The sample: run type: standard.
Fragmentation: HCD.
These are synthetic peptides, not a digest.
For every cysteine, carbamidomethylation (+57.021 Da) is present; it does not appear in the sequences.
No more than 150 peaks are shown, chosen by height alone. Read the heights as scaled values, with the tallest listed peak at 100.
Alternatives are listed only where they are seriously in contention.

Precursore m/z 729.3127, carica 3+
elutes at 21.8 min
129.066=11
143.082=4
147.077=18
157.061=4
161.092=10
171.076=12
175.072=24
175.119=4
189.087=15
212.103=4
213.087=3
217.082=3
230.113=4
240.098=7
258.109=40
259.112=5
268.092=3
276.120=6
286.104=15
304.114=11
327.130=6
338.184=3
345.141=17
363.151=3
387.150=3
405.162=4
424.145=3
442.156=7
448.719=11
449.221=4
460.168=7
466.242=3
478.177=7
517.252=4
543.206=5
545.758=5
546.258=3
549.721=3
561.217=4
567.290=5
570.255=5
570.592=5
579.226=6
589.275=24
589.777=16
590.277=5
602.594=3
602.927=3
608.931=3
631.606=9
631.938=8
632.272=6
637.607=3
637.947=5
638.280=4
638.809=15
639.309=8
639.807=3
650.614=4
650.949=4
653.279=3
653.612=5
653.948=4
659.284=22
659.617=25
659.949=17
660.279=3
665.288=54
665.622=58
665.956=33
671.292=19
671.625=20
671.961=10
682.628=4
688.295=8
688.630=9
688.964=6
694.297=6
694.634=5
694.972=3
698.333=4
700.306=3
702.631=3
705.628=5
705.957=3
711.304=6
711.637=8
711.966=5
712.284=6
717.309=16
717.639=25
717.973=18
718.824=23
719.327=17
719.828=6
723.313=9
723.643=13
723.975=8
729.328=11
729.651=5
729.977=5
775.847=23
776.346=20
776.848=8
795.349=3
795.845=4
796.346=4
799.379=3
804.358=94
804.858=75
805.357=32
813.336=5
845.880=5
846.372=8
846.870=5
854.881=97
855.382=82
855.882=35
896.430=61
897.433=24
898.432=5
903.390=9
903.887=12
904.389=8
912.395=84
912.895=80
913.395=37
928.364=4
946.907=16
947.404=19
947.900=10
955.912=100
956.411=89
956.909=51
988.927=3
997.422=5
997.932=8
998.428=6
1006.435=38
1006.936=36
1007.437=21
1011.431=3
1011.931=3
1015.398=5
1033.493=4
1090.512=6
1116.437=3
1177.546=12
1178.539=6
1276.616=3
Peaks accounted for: 175.119: y1 +R | 338.184: y2 +Y | 466.242: y3 +Q | 567.290: y4 +T | 698.333: y5 +M | 799.379: y6 +T | 896.430: y7 +P | 448.719: y7++ | 1033.493: y8 +H | 517.252: y8++ | 1090.512: y9 +G | 545.758: y9++ | 1177.546: y10 +S | 589.275: y10++ | 1276.616: y11 +V | 638.809: y11++ | 718.824: y12++ +C | 775.847: y13++ +N | 804.358: y14++ +G | 854.881: y15++ +T | 912.395: y16++ +D | 955.912: y17++ +S | 637.607: y17+++ | 1006.435: y18++ +T | 671.292: y18+++ | 700.306: y19+++ +S | 175.072: b2 +SS | 276.120: b3 +T | 363.151: b4 +S | 478.177: b5 +D | 579.226: b6 +T | 795.349: y14-H2O++ | 795.845: y14-NH3++ | 845.880: y15-H2O++ | 846.372: y15-NH3++ | 903.390: y16-H2O++ | 903.887: y16-NH3++ | 946.907: y17-H2O++ | 157.061: b2-H2O | 258.109: b3-H2O | 345.141: b4-H2O | 460.168: b5-H2O | 561.217: b6-H2O | 147.077: a2 | 723.313: precursor-H2O+++ | 161.092: ST-CO internal | 171.076: ST-H2O internal | 189.087: ST internal | 212.103: TQ-H2O internal | 217.082: DT internal | 230.113: TQ internal | 286.104: TSD-H2O internal | 304.114: TSD internal | 405.162: TSDT internal | 259.112: b3-H2O iso1 | 449.221: y7++ iso1 | 546.258: y9++ iso1 | 589.777: y10++ iso1 | 590.277: y10++ iso2 | 637.947: y17+++ iso1 | 638.280: y17+++ iso2 | 639.309: y11++ iso1 | 639.807: y11++ iso2 | 671.625: y18+++ iso1 | 671.961: y18+++ iso2 | 719.327: y12++ iso1 | 719.828: y12++ iso2 | 723.643: precursor-H2O+++ iso1 | 723.975: precursor-H2O+++ iso2 | 776.346: y13++ iso1 | 776.848: y13++ iso2 | 796.346: y14-NH3++ iso1 | 804.858: y14++ iso1 | 805.357: y14++ iso2 | 846.870: y15-NH3++ iso1 | 855.382: y15++ iso1 | 855.882: y15++ iso2 | 897.433: y7 iso1 | 898.432: y7 iso2 | 904.389: y16-NH3++ iso1 | 912.895: y16++ iso1 | 913.395: y16++ iso2 | 947.404: y17-H2O++ iso1 | 947.900: y17-H2O++ iso2 | 956.411: y17++ iso1 | 956.909: y17++ iso2 | 1006.936: y18++ iso1 | 1007.437: y18++ iso2 | 1178.539: y10 iso1
Match: SSTSDTGNCVSGHPTMTQYR
How sure: 99%
Modifications: only the fixed ones | Chemical formula: C86H136N28O35S2 | Theoretical neutral mass: 2184.9164 Da | Precursor error: -0.1 ppm | Explained intensity: 76% | Backbone bonds with an ion: 19 of 19 | Observed mass: 2184.916 Da | Stretches of unproven order: none